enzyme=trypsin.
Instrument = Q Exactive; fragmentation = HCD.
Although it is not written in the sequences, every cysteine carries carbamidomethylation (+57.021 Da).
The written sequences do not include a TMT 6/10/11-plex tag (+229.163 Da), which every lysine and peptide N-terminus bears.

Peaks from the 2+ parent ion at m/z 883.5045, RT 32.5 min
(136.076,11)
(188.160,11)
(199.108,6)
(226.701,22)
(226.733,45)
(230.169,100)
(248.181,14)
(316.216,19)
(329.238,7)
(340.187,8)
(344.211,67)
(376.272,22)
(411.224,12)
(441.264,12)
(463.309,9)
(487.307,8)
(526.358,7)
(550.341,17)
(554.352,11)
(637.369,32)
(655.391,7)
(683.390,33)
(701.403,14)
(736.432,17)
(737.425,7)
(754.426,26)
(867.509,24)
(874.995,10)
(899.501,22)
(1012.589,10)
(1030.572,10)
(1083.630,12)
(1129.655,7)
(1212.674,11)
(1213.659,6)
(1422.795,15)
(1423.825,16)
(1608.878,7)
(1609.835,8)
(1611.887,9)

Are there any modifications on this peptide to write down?
No.

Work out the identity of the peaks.
376.27 y(1) +K | 463.31 y(2) +S | 550.34 y(3) +S | 637.37 y(4) +S | 736.43 y(5) +V | 899.50 y(6) +Y | 1012.59 y(7) +I | 1083.63 y(8) +A | 1212.67 y(9) +E | 1422.80 y(11) +PI | 344.21 b(1) +N | 441.26 b(2) +P | 554.35 b(3) +I | 683.39 b(4) +E | 754.43 b(5) +A | 867.51 b(6) +I | 1030.57 b(7) +Y | 1129.66 b(8) +V | 316.22 a(1) | 526.36 a(3) | 655.39 a(4) | 875.00 precursor-NH3++ | 340.19 int PIE | 411.22 int PIEA | 136.08 immonium Y | 230.17 tag ion | 737.43 y(5) iso1 | 1213.66 y(9) iso1

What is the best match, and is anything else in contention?
NPIEAIYVSSSK (99%)

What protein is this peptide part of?
Acylamino-acid-releasing enzyme (AARE, Q84LM4), residues 512 to 523 (not unique: other genes encoding it, 4).

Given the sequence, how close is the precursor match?
Calculated m/z: 883.5086; error: -4.7 ppm.